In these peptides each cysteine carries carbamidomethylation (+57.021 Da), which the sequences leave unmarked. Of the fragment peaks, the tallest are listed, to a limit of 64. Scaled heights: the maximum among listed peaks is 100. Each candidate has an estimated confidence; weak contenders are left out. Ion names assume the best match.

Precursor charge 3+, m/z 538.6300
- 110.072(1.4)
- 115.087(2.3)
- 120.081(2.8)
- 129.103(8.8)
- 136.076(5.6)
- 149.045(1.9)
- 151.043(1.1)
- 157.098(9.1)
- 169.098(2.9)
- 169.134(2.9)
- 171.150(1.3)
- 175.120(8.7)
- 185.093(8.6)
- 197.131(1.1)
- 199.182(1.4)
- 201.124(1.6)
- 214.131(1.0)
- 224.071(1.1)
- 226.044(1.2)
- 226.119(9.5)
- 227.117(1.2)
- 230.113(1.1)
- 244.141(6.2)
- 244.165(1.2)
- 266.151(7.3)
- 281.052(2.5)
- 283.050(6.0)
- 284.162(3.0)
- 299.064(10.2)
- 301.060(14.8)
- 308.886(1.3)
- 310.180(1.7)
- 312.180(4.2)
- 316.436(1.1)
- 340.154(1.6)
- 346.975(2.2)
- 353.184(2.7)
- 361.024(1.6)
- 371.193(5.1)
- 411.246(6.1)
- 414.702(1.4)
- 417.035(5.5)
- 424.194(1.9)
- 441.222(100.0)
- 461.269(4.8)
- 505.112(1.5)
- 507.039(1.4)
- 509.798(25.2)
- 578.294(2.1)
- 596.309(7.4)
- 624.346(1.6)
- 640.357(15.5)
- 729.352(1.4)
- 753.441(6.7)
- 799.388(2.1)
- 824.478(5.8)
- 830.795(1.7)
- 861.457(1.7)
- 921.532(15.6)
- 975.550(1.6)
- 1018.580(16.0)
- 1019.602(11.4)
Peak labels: {"110.072": "imm. H", "157.098": "a2", "169.098": "int(PA)", "169.134": "int(PV-28)", "175.120": "y1", "185.093": "b2", "197.131": "int(PV)", "226.119": "int(PQ)", "230.113": "int(TQ)", "266.151": "b3-18", "284.162": "b3", "312.180": "y2", "353.184": "b4-18", "371.193": "b4", "411.246": "y3", "461.269": "y8(2+)", "509.798": "y9(2+)", "578.294": "b6-18", "596.309": "b6", "640.357": "y5", "753.441": "y6", "824.478": "y7", "861.457": "b9", "921.532": "y8", "1018.580": "y9"}
Putative IDs:
* SPVSPQPPAITQVHR - high
Modifications: none | Formula: C71H116N22O21 | Calculated mass: 1612.8685 Da | Error: -0.2 ppm | Matched intensity: 45% | Protein match: Smoothelin-like protein 2 (SMTNL2, Q2TAL5) | Taxon: Homo sapiens | Neutral mass: 1612.868 Da

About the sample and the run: Sample origin: Homo sapiens. Note that fragmentation was by HCD.